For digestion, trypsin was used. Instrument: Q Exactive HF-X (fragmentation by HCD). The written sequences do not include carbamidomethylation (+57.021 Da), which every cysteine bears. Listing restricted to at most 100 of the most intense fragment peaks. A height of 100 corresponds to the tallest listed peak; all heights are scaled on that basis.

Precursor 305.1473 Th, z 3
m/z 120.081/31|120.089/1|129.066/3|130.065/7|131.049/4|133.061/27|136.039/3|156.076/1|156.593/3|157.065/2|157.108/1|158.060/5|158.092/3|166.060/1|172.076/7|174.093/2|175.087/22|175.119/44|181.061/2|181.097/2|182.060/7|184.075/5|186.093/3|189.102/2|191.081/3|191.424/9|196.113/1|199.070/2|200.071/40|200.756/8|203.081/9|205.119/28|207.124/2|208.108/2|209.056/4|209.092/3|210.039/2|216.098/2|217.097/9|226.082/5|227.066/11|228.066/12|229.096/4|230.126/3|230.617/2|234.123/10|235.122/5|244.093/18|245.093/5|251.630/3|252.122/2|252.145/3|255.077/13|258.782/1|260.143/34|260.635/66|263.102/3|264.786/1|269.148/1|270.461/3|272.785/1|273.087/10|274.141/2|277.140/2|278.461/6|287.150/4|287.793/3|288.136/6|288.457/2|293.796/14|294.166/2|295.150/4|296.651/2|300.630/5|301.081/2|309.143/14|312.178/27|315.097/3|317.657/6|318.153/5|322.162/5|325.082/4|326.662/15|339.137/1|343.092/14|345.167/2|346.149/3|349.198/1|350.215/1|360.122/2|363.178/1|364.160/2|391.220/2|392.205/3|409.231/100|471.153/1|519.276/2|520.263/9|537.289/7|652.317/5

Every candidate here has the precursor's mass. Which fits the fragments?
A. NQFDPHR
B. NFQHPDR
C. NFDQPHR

NFDQPHR, candidate C.

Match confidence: high
Assignments: [(175.119, "y1"), (312.178, "y2"), (156.593, "y2++"), (409.231, "y3"), (205.119, "y3++"), (537.289, "y4"), (269.148, "y4++"), (652.317, "y5"), (326.662, "y5++"), (157.108, "y1-H2O"), (158.092, "y1-NH3"), (294.166, "y2-H2O"), (295.150, "y2-NH3"), (391.220, "y3-H2O"), (392.205, "y3-NH3"), (519.276, "y4-H2O"), (520.263, "y4-NH3"), (260.635, "y4-NH3++"), (317.657, "y5-H2O++"), (245.093, "b2-NH3"), (360.122, "b3-NH3"), (234.123, "a2"), (216.098, "internal DQ-CO"), (244.093, "internal DQ"), (263.102, "internal FD"), (363.178, "internal QPH"), (120.081, "imm. F")]